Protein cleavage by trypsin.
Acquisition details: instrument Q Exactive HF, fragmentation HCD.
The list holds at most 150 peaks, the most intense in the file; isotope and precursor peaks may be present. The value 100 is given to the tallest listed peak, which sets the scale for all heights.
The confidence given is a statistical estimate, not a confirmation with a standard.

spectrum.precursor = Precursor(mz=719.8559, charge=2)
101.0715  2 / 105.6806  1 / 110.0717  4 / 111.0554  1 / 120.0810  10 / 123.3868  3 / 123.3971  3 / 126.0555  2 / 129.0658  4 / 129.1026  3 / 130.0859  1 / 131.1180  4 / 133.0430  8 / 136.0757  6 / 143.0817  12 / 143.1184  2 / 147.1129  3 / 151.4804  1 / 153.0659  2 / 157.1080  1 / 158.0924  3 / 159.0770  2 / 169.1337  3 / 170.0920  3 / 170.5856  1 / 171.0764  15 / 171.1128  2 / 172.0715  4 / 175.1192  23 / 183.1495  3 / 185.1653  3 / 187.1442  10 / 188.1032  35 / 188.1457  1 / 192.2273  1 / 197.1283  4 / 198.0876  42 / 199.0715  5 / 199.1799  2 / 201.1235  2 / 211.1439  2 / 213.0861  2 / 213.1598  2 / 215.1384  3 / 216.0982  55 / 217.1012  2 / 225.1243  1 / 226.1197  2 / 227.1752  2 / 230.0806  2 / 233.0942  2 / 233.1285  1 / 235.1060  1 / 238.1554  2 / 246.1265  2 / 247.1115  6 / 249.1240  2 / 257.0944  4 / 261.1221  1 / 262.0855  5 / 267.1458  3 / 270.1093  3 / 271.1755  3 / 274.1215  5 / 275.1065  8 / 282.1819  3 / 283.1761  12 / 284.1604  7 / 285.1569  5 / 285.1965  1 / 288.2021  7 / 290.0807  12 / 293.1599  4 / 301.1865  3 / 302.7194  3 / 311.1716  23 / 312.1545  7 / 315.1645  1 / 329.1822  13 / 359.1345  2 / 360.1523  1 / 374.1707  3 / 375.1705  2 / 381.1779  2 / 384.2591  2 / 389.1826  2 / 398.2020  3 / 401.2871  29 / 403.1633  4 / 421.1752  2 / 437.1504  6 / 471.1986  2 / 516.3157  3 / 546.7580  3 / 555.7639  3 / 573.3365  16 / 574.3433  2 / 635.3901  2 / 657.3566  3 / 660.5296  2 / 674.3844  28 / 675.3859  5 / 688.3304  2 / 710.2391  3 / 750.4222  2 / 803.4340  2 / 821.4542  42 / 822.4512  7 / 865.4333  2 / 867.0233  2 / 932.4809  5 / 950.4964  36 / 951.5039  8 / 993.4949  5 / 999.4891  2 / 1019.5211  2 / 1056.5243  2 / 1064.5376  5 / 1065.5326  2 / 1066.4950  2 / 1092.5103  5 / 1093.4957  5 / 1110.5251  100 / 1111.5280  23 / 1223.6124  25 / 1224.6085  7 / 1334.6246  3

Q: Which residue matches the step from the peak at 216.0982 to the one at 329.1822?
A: They sit 113.0840 apart, and that matches leucine or isoleucine (L/I) (residue mass 113.0841).

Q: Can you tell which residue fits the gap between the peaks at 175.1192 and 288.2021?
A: The step is 113.0829; leucine or isoleucine (L/I) has residue mass 113.0841 and matches it.

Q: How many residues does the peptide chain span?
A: 12 residues in total.

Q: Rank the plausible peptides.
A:
1) NTIC[Carbamidomethyl]EFTGDILR | secure, 99%

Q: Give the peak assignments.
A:
120.0810 → Imm-F
133.0430 → Imm-C(cam)
157.1080 → y1-H2O
158.0924 → y1-NH3
159.0770 → internal-TG
175.1192 → y1
187.1442 → internal-TI-CO
188.1032 → a2
188.1457 → internal-TI-CO M+1
197.1283 → internal-TI-H2O
198.0876 → b2-H2O
199.0715 → b2-NH3
199.1799 → internal-IL-CO
215.1384 → internal-TI
216.0982 → b2
217.1012 → b2 M+1
227.1752 → internal-IL
246.1265 → internal-IC[Carbamidomethyl]-CO
249.1240 → internal-FT
262.0855 → internal-C[Carbamidomethyl]E-CO
271.1755 → y2-NH3
274.1215 → internal-IC[Carbamidomethyl]
288.2021 → y2
290.0807 → internal-C[Carbamidomethyl]E
301.1865 → a3
311.1716 → b3-H2O
312.1545 → b3-NH3
329.1822 → b3
375.1705 → internal-TIC[Carbamidomethyl]
384.2591 → y3-NH3
401.2871 → y3
403.1633 → internal-IC[Carbamidomethyl]E
421.1752 → internal-FTGD
437.1504 → internal-C[Carbamidomethyl]EF
471.1986 → b4-H2O
516.3157 → y4
546.7580 → y9-H2O++
555.7639 → y9++
573.3365 → y5
574.3433 → y5 M+1
657.3566 → y6-NH3
674.3844 → y6
675.3859 → y6 M+1
821.4542 → y7
822.4512 → y7 M+1
932.4809 → y8-H2O
950.4964 → y8
951.5039 → y8 M+1
1092.5103 → y9-H2O
1093.4957 → y9-NH3
1110.5251 → y9
1111.5280 → y9 M+1
1223.6124 → y10
1224.6085 → y10 M+1

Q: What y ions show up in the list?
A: y1, y2, y3, y4, y5, y6, y7, y8, y9 and y10.